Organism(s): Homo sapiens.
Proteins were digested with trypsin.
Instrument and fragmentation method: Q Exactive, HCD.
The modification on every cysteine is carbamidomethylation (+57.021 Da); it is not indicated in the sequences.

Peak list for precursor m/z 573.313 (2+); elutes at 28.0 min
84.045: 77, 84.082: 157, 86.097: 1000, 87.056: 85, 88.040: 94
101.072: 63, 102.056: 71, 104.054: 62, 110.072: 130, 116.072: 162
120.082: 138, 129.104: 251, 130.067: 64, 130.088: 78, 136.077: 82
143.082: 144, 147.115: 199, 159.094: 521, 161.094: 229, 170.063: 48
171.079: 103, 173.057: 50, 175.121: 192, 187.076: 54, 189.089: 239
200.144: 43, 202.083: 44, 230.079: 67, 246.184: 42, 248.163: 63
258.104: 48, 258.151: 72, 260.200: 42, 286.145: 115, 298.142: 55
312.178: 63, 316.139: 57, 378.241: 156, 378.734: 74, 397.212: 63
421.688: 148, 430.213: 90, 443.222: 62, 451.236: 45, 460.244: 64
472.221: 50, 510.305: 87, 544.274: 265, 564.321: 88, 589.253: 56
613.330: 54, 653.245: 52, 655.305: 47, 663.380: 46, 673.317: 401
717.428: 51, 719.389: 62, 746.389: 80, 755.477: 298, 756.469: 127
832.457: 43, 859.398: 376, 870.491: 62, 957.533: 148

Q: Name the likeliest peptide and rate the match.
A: STSDPAEVLVK
Assignment confidence: 99%

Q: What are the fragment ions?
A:
* 84.045 = immonium E-H2O
* 84.082 = immonium K-NH3
* 86.097 = immonium L/I
* 88.040 = immonium D
* 102.056 = immonium E
* 129.104 = y1-H2O
* 130.088 = y1-NH3
* 147.115 = y1
* 161.094 = a2
* 171.079 = b2-H2O
* 189.089 = b2
* 246.184 = y2
* 298.142 = int PAE
* 378.241 = y7++
* 397.212 = int PAEV
* 755.477 = y7
* 870.491 = y8
* 957.533 = y9

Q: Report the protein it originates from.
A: Protein LYRIC (MTDH, Q86UE4), residues 494 to 504.